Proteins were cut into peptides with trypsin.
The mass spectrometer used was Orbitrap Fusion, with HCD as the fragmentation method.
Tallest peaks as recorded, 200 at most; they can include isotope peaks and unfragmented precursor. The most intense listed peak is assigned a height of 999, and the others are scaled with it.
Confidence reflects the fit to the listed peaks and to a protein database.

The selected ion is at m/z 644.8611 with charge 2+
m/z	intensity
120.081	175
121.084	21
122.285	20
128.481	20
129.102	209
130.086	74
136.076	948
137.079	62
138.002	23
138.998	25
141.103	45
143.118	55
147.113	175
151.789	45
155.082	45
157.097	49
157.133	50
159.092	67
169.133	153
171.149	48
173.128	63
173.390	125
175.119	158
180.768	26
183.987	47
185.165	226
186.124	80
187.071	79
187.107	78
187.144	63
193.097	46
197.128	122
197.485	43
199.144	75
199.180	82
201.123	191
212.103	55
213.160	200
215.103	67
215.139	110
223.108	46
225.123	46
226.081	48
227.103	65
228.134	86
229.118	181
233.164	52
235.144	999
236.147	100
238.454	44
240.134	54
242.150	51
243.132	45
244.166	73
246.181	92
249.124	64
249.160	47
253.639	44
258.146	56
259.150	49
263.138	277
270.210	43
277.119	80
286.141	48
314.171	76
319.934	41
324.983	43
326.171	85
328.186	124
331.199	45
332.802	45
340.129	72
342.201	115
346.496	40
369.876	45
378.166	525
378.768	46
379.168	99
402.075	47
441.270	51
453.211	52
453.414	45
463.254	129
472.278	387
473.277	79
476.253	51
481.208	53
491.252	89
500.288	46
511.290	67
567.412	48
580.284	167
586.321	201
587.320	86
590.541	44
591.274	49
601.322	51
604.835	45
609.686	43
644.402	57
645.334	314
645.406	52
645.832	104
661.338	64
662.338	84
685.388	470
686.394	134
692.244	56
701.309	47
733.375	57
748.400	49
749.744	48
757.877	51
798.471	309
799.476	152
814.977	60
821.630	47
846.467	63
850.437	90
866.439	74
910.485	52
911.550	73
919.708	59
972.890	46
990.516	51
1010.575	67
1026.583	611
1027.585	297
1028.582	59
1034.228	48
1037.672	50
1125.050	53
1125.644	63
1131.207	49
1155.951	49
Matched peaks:
129.102 → y1-H2O
130.086 → y1-NH3
136.076 → immonium Y
137.079 → immonium Y M+1
147.113 → y1
185.165 → int IV-CO
187.107 → int VD-CO
201.123 → int DL-CO
212.103 → int NP
213.160 → int IV
215.103 → int VD
227.103 → int PE
229.118 → int DL
235.144 → a2
236.147 → a2 M+1
246.181 → y2
263.138 → b2
326.171 → int PEV
328.186 → int VDL
342.201 → int DLI
378.166 → b3
379.168 → b3 M+1
441.270 → int VDLI
463.254 → a4
472.278 → y4
473.277 → y4 M+1
491.252 → b4
586.321 → y5
587.320 → y5 M+1
685.388 → y6
686.394 → y6 M+1
798.471 → y7
799.476 → y7 M+1
911.550 → y8
1026.583 → y9
1027.585 → y9 M+1
1028.582 → y9 M+2
1125.644 → y10
Leading candidate: YVDLIVNPEVK (high)
Molecular formula: C60H97N13O18
Calculated monoisotopic mass: 1287.7075 Da
Precursor error: +0.2 ppm
Intensity explained: 57%
Neutral mass: 1287.708 Da
Order not fixed by the main ion series: P8-E9